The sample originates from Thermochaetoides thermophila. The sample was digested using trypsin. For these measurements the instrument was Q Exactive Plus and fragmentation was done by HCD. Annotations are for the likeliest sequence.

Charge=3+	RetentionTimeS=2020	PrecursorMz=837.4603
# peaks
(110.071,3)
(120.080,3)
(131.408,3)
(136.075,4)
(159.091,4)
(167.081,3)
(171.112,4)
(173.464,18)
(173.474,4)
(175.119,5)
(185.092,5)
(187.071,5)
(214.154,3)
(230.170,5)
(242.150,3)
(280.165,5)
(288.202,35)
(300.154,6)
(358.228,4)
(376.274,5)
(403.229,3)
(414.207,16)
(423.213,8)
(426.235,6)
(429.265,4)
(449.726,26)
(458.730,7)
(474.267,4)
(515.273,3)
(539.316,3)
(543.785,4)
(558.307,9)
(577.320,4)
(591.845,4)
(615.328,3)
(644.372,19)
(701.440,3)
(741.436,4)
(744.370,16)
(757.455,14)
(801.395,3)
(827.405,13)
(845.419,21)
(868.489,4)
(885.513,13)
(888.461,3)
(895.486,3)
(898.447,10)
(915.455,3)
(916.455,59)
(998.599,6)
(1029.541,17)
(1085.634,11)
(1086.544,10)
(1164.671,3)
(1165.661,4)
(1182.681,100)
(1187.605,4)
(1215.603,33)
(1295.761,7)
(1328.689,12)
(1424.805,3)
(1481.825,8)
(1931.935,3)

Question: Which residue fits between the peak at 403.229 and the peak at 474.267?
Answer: With a residue mass of 71.037, alanine (A) matches the gap of 71.038.

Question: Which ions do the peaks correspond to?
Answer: y1+ +R (175.119), y2+ +L (288.202), y3+ +D (403.229), y4+ +A (474.267), y6+ +GL (644.372), y7+ +L (757.455), y8+ +Q (885.513), y9+ +L (998.599), y10+ +S (1085.634), y11+ +P (1182.681), y11++ (591.845), y12+ +L (1295.761), y13+ +E (1424.805), y14+ +G (1481.825), b1+ +(+229.16)-Q (358.228), b2+ +A (429.265), b3+ +E (558.307), b4+ +G (615.328), b5+ +E (744.370), b6+ +T (845.419), b7+ +A (916.455), b8+ +L (1029.541), b10+ +GE (1215.603), b11+ +L (1328.689), y8-NH3+ (868.489), y11-H2O+ (1164.671), y11-NH3+ (1165.661), b6-H2O+ (827.405), b7-H2O+ (898.447), a7+ (888.461), a10+ (1187.605), internal-PS-H2O (167.081), internal-LG (171.112), internal-PS (185.092), internal-EG (187.071), internal-LQ-CO (214.154), internal-LQ (242.150), internal-LGE (300.154), internal-PSLQ (426.235), internal-PSLQL (539.316), tag ion (230.170)

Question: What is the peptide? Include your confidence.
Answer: (+229.16)-QAEGETALGELPSLQLGLADLR
Confidence: 99%

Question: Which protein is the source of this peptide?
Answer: Nucleoporin NIC96 (NIC96, G0S024, Chaetomium thermophilum), residues 151 to 172.

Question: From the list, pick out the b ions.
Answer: b1, b2, b3, b4, b5, b6, b7, b8, b10 and b11.